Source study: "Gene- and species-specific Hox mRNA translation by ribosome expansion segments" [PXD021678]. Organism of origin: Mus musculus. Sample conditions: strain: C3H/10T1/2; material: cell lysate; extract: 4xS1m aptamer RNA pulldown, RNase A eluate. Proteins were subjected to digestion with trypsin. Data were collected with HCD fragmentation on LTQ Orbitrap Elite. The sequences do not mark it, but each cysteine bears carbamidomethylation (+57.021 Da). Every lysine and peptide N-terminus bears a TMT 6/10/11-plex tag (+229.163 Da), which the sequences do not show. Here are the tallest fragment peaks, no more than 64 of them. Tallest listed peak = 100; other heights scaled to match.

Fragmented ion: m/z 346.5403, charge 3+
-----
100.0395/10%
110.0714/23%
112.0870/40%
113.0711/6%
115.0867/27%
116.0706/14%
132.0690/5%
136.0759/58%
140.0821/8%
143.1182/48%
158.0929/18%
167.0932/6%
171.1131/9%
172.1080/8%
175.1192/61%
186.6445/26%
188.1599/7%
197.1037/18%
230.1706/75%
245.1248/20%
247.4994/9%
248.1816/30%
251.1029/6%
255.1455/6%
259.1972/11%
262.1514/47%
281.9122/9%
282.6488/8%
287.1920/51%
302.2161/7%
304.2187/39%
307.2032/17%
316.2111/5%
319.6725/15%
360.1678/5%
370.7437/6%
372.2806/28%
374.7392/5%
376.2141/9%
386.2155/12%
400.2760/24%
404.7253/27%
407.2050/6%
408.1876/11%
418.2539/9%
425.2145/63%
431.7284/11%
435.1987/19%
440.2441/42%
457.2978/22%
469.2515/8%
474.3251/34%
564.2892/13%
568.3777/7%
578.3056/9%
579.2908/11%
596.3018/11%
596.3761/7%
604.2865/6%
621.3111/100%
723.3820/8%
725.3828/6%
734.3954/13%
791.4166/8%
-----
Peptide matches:
  GIGRYSR | 0.99
Monoisotopic mass: 1036.5981 Da
Precursor error: +1.0 ppm
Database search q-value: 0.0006
From protein: Large ribosomal subunit protein eL6 (Rpl6, P47911)
Position in protein: 60-66
Neutral mass: 1036.599 Da
Order not fixed by the main ion series: none
Matched peaks:
-----
100.0395/10% = unassigned
110.0714/23% = unassigned
112.0870/40% = imm R-NH3
113.0711/6% = unassigned
115.0867/27% = unassigned
116.0706/14% = unassigned
132.0690/5% = unassigned
136.0759/58% = imm Y
140.0821/8% = unassigned
143.1182/48% = IG-CO internal
158.0929/18% = y1-NH3
167.0932/6% = unassigned
171.1131/9% = IG internal
172.1080/8% = unassigned
175.1192/61% = y1
186.6445/26% = unassigned
188.1599/7% = unassigned
197.1037/18% = unassigned
230.1706/75% = intact tag
245.1248/20% = y2-NH3
247.4994/9% = unassigned
248.1816/30% = unassigned
251.1029/6% = YS internal
255.1455/6% = unassigned
259.1972/11% = a1
262.1514/47% = y2
281.9122/9% = unassigned
282.6488/8% = y4-NH3^2+
287.1920/51% = b1
302.2161/7% = unassigned
304.2187/39% = unassigned
307.2032/17% = b4^2+
316.2111/5% = unassigned
319.6725/15% = y5^2+
360.1678/5% = unassigned
370.7437/6% = unassigned
372.2806/28% = a2
374.7392/5% = unassigned
376.2141/9% = y6^2+
386.2155/12% = unassigned
400.2760/24% = b2
404.7253/27% = unassigned
407.2050/6% = y3-H2O
408.1876/11% = y3-NH3
418.2539/9% = unassigned
425.2145/63% = y3
431.7284/11% = unassigned
435.1987/19% = unassigned
440.2441/42% = unassigned
457.2978/22% = b3
469.2515/8% = unassigned
474.3251/34% = unassigned
564.2892/13% = y4-NH3
568.3777/7% = unassigned
578.3056/9% = unassigned
579.2908/11% = unassigned
596.3018/11% = unassigned
596.3761/7% = b4-NH3
604.2865/6% = unassigned
621.3111/100% = y5-NH3
723.3820/8% = unassigned
725.3828/6% = unassigned
734.3954/13% = y6-NH3
791.4166/8% = unassigned
-----